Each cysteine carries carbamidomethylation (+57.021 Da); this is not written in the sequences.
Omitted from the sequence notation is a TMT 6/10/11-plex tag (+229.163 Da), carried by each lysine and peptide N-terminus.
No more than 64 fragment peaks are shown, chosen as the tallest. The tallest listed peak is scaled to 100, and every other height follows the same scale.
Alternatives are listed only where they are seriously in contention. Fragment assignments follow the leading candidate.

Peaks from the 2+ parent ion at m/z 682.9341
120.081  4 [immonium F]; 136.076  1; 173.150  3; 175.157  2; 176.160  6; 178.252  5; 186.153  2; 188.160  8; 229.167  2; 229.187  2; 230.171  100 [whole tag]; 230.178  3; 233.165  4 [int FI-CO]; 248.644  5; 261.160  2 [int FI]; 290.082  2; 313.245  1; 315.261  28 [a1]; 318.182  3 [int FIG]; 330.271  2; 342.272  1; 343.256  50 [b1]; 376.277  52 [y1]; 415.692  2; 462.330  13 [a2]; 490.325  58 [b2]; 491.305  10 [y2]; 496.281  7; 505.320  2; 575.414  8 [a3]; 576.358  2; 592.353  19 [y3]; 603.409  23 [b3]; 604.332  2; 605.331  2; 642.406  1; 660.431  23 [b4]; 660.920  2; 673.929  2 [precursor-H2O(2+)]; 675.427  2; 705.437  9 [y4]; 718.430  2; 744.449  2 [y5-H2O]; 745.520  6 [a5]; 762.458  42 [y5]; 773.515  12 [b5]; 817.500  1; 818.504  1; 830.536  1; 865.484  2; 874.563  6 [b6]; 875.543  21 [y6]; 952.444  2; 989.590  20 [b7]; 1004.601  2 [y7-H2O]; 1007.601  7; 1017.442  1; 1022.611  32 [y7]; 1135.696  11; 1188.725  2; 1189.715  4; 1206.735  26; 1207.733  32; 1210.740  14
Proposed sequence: LFIGLTDK
Certainty: near certain
Modified residues: only the fixed ones; Molecular formula: C59[13C]8H111N11[15N]2O16; Error: +4.1 ppm; Cleavages seen: 7 of 7; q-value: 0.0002; Taxon: Desulfitobacterium hafniense; Residues the ladder does not order: none

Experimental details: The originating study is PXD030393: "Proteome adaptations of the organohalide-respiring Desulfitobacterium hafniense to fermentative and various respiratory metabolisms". The sample was prepared from Desulfitobacterium hafniense DCB-2. Recorded for this sample: strain: DCB-2; material: cells; extract: OFF-Gel peptide fraction; fraction: 02. Peptides were produced with trypsin as the protease. Acquisition details: instrument Orbitrap Fusion Lumos, fragmentation HCD.